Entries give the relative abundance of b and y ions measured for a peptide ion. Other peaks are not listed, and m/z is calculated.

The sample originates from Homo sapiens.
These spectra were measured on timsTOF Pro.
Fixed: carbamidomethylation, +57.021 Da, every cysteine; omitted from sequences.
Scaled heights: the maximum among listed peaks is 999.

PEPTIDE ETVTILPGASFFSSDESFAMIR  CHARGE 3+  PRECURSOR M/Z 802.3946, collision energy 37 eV
```text
231.0975 -> 345 b(2)
288.2030 -> 448 y(2)
330.1660 -> 250 b(3)
419.2435 -> 382 y(3)
431.2137 -> 999 b(4)
490.2806 -> 330 y(4)
544.2977 -> 250 b(5)
637.3490 -> 455 y(5)
645.2952 -> 595 y(11)(2+)
657.3818 -> 698 b(6)
718.8294 -> 287 y(12)(2+)
724.3810 -> 272 y(6)
754.4345 -> 551 b(7)
853.4236 -> 330 y(7)
874.9011 -> 470 y(16)(2+)
882.4931 -> 176 b(9)
931.4431 -> 184 y(17)(2+)
968.4506 -> 147 y(8)
969.5251 -> 235 b(10)
987.9851 -> 73 y(18)(2+)
1055.4827 -> 323 y(9)
1088.0432 -> 470 y(20)(2+)
1142.5146 -> 345 y(10)
1289.5830 -> 198 y(11)
```

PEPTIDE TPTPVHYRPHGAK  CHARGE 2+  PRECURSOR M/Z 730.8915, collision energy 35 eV
```text
275.1714 -> 999 y(3)
300.1554 -> 749 b(3)
397.2082 -> 818 b(4)
412.2303 -> 636 y(4)
496.2766 -> 999 b(5)
509.2831 -> 613 y(5)
633.3355 -> 999 b(6)
665.3842 -> 522 y(6)
796.3988 -> 863 b(7)
828.4475 -> 908 y(7)
952.4999 -> 272 b(8)
965.5064 -> 818 y(8)
1064.5748 -> 613 y(9)
1161.6276 -> 500 y(10)
1186.6116 -> 863 b(10)
1262.6753 -> 863 y(11)
```

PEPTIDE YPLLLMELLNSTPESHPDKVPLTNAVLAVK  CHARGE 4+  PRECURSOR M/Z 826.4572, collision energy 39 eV
```text
261.1234 -> 135 b(2)
374.2074 -> 831 b(3)
487.2915 -> 471 b(4)
513.3213 -> 258 y(10)(2+)
600.3755 -> 281 b(5)
731.4161 -> 303 b(6)
732.9429 -> 584 y(14)(2+)
860.4586 -> 393 b(7)
909.5096 -> 146 y(17)(2+)
928.5826 -> 281 y(9)
958.0360 -> 943 y(18)(2+)
973.5427 -> 438 b(8)
1008.5599 -> 292 y(19)(2+)
1025.6354 -> 831 y(10)
1052.0758 -> 999 y(20)(2+)
1139.5930 -> 123 b(20)(2+)
1244.6615 -> 494 b(22)(2+)
```

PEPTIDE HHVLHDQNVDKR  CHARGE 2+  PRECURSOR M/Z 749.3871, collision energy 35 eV
```text
275.1251 -> 754 b(2)
303.2139 -> 999 y(2)
374.1935 -> 239 b(3)
418.2408 -> 213 y(3)
487.2776 -> 400 b(4)
517.3093 -> 71 y(4)
624.3365 -> 297 b(5)
631.3522 -> 245 y(5)
739.3634 -> 387 b(6)
759.4108 -> 232 y(6)
874.4377 -> 90 y(7)
1011.4966 -> 71 y(8)
1124.5807 -> 77 y(9)
1195.5603 -> 361 b(10)
1223.6492 -> 142 y(10)
1323.6553 -> 264 b(11)
```

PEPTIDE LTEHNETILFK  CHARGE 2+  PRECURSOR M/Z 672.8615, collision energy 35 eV
```text
294.1812 -> 729 y(2)
407.2653 -> 532 y(3)
481.2405 -> 434 b(4)
520.3494 -> 426 y(4)
595.2834 -> 393 b(5)
621.3970 -> 737 y(5)
724.3260 -> 270 b(6)
750.4396 -> 418 y(6)
825.3737 -> 999 b(7)
864.4825 -> 360 y(7)
938.4578 -> 90 b(8)
1001.5414 -> 197 y(8)
1051.5419 -> 82 b(9)
1130.5841 -> 172 y(9)
1231.6317 -> 336 y(10)
```

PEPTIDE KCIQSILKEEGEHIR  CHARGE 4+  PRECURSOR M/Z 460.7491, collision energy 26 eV
```text
288.2030 -> 705 y(2)
289.1329 -> 437 b(2)
370.6879 -> 98 y(6)(2+)
402.2169 -> 107 b(3)
422.2415 -> 508 b(7)(2+)
425.2619 -> 553 y(3)
499.2567 -> 571 y(8)(2+)
555.7988 -> 999 y(9)(2+)
611.3260 -> 553 y(5)
612.3408 -> 464 y(10)(2+)
617.3076 -> 107 b(5)
719.8860 -> 330 y(12)(2+)
740.3686 -> 89 y(6)
869.4112 -> 464 y(7)
997.5062 -> 125 y(8)
1110.5902 -> 464 y(9)
```

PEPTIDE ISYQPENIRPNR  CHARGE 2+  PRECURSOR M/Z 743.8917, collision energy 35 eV
```text
289.1619 -> 444 y(2)
386.2146 -> 856 y(3)
589.2980 -> 190 b(5)
655.3998 -> 745 y(5)
769.4427 -> 999 y(6)
995.5381 -> 380 y(8)
```